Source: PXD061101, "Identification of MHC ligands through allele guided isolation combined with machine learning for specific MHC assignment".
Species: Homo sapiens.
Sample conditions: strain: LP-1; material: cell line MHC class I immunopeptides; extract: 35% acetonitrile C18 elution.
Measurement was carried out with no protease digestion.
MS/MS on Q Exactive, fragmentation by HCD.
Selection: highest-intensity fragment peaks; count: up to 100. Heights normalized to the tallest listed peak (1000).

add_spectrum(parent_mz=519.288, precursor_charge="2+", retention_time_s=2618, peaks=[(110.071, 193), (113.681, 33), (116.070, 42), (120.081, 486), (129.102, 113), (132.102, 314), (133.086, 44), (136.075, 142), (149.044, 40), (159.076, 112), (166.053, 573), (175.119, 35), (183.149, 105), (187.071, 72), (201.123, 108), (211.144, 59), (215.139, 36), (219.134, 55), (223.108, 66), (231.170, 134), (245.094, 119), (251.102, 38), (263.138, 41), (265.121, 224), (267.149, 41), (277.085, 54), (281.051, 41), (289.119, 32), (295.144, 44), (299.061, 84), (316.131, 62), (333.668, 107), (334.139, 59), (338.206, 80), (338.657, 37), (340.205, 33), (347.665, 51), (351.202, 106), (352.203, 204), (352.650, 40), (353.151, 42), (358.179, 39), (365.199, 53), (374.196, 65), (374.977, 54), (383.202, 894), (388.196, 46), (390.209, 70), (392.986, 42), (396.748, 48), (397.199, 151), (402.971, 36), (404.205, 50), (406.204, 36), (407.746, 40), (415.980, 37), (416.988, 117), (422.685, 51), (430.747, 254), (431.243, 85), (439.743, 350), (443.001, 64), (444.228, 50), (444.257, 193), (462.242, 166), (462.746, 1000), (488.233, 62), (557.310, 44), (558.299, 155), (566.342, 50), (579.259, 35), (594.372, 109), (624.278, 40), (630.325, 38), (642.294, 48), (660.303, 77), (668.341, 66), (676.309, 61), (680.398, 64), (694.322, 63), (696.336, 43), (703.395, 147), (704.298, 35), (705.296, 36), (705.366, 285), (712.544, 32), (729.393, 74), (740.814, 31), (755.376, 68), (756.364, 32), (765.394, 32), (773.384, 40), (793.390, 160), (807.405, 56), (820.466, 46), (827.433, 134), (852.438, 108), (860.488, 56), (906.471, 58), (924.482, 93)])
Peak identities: 462.746 [y8 2+], 132.102 [y1], 430.747 [y8-CH4SO 2+], 136.075 [immonium Y], 231.170 [y2], 827.433 [y7], 183.149 [a2], 924.482 [y8], 680.398 [y6], 694.322 [internal PM[Oxidation]AKSY], 316.131 [internal PM[Oxidation]A], 211.144 [b2], 906.471 [b8], 807.405 [b7], 860.488 [y8-CH4SO], 444.228 [internal PM[Oxidation]AK], 404.205 [b7 2+], 557.310 [b5], 358.179 [b3]
Putative peptide: IPM[Oxidation]AKSYVL, near certain
Chemical formula: C48H80N10O13S; Calculated mass: 1036.5627 Da; Matched intensity: 26%; Cleavages seen: 6 of 8; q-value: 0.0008; Protein: Intermembrane lipid transfer protein VPS13A (VPS13A, Q96RL7); Residues: 1901-1909; Organism: Homo sapiens; Order taken from the database: A4-K5, S6-Y7